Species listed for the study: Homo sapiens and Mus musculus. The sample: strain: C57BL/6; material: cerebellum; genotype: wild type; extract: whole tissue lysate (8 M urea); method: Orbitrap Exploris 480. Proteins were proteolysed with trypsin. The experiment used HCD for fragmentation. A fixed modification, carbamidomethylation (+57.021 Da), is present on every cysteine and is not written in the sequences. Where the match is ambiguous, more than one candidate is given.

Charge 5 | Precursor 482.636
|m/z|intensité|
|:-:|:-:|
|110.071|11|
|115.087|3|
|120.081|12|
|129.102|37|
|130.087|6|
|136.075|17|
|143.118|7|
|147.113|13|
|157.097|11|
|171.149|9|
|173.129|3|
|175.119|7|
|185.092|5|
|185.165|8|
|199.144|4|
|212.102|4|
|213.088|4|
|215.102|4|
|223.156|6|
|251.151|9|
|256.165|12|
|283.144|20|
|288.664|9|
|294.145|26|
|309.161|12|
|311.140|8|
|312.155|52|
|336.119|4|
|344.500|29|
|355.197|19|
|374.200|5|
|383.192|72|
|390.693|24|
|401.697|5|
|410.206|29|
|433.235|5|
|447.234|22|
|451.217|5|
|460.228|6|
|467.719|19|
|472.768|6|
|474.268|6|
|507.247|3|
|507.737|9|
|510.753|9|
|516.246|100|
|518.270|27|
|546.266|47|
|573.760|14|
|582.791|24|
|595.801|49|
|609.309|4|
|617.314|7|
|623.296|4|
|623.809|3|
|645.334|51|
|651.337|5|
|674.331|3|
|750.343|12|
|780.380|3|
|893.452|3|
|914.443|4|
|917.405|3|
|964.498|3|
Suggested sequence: HLATGHYLAAEVDPDQDASRSR [almost certain, 99%]
Explained intensity: 51%; Bond coverage: 13 of 21
Assignments: immonium H at 110.07, immonium Y at 136.08, y1 at 175.12, int(DP-CO) at 185.09, int(DP) at 213.09, int(VD) at 215.10, a2 at 223.16, b2 at 251.15, int(LAA) at 256.17, y5^2+ at 288.66, b6^2+ at 309.16, int(VDP) at 312.16, y9^3+ at 344.50, b7^2+ at 390.69, y7-NH3^2+ at 401.70, y7^2+ at 410.21, b8^2+ at 447.23, b13^3+ at 460.23, y8^2+ at 467.72, y9-NH3^2+ at 507.74, y9^2+ at 516.25, b10^2+ at 518.27, y10^2+ at 573.76, b11^2+ at 582.79, b6 at 617.31, y11^2+ at 623.30, y14-NH3^2+ at 750.34, b7 at 780.38, y8-NH3 at 917.41, b9 at 964.50